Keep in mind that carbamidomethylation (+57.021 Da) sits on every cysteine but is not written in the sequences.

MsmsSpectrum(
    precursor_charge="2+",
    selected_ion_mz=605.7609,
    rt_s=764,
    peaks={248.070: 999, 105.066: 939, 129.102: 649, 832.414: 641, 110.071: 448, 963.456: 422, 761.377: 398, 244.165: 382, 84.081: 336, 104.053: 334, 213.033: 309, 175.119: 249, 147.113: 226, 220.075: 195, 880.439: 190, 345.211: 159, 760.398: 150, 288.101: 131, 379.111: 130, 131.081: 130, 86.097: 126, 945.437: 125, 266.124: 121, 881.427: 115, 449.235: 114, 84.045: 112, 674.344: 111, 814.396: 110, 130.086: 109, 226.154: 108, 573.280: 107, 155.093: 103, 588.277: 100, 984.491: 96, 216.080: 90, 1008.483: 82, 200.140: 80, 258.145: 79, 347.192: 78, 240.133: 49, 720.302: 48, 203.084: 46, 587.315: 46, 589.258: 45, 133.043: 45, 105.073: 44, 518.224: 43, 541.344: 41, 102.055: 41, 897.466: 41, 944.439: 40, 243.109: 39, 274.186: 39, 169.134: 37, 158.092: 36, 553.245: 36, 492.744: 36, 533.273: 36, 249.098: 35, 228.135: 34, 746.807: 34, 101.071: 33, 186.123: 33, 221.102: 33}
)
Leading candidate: SCMASSNQTPK - very strong, 99%
Modified residues: only the fixed ones | Elemental formula: C46H79N15O19S2 | Monoisotopic mass: 1209.5118 Da | Precursor mass error: -3.8 ppm | Matched intensity: 56% | Backbone bonds with an ion: 8 of 10 | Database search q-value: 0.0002 | From protein: DED domain-containing protein (MEDL_44662, A0A8S3TK12) | Location: 263-273 | Species: Mytilus edulis | Observed mass: 1209.507 Da | Order taken from the database: S1-C2, N7-Q8
Peak annotations: 84.045 is imm. Q-NH3, 84.081 is imm. K-NH3, 101.071 is imm. Q, 104.053 is imm. M, 129.102 is y1-H2O, 130.086 is y1-NH3, 133.043 is imm. C(cam), 147.113 is y1, 203.084 is int(MA), 220.075 is a2, 226.154 is y2-H2O, 243.109 is int(NQ), 244.165 is y2, 248.070 is b2, 345.211 is y3, 379.111 is b3, 553.245 is y10-H2O^2+, 587.315 is y5, 674.344 is y6, 761.377 is y7, 814.396 is y8-H2O, 832.414 is y8, 945.437 is y9-H2O, 963.456 is y9

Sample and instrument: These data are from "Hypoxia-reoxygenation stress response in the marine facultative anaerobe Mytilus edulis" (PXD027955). Sample source (organism): Mytilus edulis. Recorded for this sample: material: digestive gland mitochondria; extract: phosphoprotein enrichment; treatment: hypoxia-reoxygenation (10 min anoxia, 15 min reoxygenation). Cleaved with trypsin. The mass spectrometer was Q Exactive.